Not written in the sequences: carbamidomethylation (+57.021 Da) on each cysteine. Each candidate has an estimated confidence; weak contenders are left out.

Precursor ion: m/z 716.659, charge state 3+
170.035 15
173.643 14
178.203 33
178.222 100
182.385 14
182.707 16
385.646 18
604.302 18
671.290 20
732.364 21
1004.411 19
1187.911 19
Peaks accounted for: y6 604.302, y7 732.364
First choice: EEQGDLK[+114.0429]CGGVEQASSSPR (0.60)
Neutral mass: 2146.955 Da

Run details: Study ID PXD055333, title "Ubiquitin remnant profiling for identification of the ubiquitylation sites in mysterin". Sample species: Homo sapiens. The sample: strain: HEK293T; material: cells; extract: K-ε-GG ubiquitin remnant peptide enrichment. The digestion used trypsin. Instrument: Orbitrap Fusion Lumos, HCD.